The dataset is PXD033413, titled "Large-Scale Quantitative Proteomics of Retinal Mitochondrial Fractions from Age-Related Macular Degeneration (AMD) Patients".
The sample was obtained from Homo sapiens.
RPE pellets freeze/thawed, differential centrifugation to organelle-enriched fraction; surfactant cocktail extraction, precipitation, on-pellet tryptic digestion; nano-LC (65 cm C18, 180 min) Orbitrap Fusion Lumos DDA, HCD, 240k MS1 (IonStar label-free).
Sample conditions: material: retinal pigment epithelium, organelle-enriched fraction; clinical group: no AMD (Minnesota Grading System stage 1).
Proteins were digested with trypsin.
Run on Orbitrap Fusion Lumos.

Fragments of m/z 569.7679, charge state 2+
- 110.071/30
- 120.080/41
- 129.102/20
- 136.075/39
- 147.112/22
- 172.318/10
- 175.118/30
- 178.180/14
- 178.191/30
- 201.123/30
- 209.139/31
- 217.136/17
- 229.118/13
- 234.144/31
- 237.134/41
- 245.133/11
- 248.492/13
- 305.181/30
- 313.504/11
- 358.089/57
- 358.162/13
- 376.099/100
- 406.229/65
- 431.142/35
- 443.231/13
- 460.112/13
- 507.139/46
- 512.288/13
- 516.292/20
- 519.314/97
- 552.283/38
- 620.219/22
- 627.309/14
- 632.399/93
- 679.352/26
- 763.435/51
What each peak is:
y1-H2O	129.102
y1	147.112
int ML-CO	217.136
y2	234.144
int ML	245.133
y3	305.181
b3-H2O	358.089
b3	376.099
y4	406.229
b4	507.139
y5	519.314
b5	620.219
y6	632.399
y7	763.435
Peptide call: C[Pyro-carbamidomethyl]TMMLLTASK
Confidence in the match: 0.65
Precursor neutral mass: 1137.521 Da